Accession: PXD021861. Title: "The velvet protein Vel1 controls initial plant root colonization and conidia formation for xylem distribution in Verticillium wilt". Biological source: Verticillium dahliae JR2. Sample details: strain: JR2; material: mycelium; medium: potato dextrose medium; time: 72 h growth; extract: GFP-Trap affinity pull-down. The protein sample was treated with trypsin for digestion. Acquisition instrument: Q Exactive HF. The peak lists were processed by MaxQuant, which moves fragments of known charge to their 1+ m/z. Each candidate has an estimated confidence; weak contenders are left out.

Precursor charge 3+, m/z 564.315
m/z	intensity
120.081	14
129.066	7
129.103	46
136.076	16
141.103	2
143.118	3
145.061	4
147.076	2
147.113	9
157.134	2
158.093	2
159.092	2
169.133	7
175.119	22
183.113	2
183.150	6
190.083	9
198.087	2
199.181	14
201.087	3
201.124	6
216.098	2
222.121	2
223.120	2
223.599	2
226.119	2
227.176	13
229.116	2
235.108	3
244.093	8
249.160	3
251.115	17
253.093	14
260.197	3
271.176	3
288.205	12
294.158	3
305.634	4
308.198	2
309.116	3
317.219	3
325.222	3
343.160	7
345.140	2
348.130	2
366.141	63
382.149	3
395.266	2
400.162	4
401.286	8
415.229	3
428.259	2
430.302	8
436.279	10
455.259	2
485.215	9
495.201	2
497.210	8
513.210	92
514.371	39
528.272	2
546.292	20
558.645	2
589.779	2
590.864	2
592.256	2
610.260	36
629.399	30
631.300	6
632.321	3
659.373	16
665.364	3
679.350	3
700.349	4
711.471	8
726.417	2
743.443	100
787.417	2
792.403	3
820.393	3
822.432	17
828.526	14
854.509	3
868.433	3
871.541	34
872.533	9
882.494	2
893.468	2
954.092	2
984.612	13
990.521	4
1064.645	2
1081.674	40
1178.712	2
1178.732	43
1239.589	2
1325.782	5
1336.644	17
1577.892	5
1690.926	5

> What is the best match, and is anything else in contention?
[Acetyl]-AHDFPPLKNDLLLR
P(correct): 99%

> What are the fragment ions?
120.081 (Imm-F); 158.093 (y1-NH3); 175.119 (y1); 199.181 (internal LL-CO); 201.124 (internal DL-CO); 223.120 (a2); 227.176 (internal LL); 229.116 (internal DL); 251.115 (b2); 253.093 (internal HD); 271.176 (y2-NH3); 288.205 (y2); 305.634 (b5²⁺); 308.198 (internal PPL); 343.160 (internal NDL); 348.130 (b3-H2O); 366.141 (b3); 400.162 (internal HDF); 401.286 (y3); 436.279 (y7²⁺); 485.215 (a4); 495.201 (b4-H2O); 513.210 (b4); 514.371 (y4); 558.645 (parent-NH3³⁺); 592.256 (b5-H2O); 610.260 (b5); 629.399 (y5); 665.364 (internal PPLKND); 726.417 (y6-NH3); 743.443 (y6); 792.403 (a7); 820.393 (b7); 854.509 (y7-NH3); 871.541 (y7); 984.612 (y8); 1064.645 (y9-NH3); 1081.674 (y9); 1178.732 (y10); 1325.782 (y11); 1577.892 (y13); 1690.926 (parent)